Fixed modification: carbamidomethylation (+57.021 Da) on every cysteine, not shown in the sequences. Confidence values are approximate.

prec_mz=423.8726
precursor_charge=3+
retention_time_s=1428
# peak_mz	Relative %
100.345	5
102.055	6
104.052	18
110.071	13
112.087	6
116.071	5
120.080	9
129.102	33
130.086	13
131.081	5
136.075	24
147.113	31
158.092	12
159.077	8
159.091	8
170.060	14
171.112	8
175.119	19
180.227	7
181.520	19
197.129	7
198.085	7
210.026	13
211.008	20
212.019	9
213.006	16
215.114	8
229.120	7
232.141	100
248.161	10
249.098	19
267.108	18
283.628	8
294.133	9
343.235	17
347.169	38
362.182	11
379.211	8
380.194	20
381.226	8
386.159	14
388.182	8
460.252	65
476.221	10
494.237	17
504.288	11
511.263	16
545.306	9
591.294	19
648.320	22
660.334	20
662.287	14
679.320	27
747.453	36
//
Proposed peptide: EHLNQGMLDGR (0.99)
Mods: none
Chemical formula: C51H84N18O18S
Calculated mass: 1268.5932 Da
Share of listed intensity explained: 52%
Bond coverage: 9 of 10
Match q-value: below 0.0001
Measured neutral mass: 1268.596 Da
Residues the ladder does not order: E1-H2
Peak identities: 102.06 a1+ | 104.05 Imm-M | 110.07 Imm-H | 112.09 Imm-R-NH3 | 158.09 y1-NH3+ | 175.12 y1+ | 215.11 y2-NH3+ | 229.12 int. LD | 232.14 y2+ | 249.10 b2-H2O+ | 267.11 b2+ | 347.17 y3+ | 362.18 b3-H2O+ | 380.19 b3+ | 460.25 y4+ | 476.22 b4-H2O+ | 494.24 b4+ | 591.29 y5+ | 648.32 y6+ | 662.29 b6-NH3+ | 679.32 b6+

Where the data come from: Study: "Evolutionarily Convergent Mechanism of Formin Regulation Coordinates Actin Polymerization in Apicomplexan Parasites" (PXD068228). The sample was sourced from Toxoplasma gondii ME49. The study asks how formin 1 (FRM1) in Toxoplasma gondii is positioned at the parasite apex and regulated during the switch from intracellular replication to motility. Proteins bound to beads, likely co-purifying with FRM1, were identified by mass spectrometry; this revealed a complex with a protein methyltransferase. Sample details: strain: ME49; extract: in-gel tryptic digest. Digestion of the proteins employed trypsin. The mass spectrometer used for acquisition was Orbitrap Eclipse.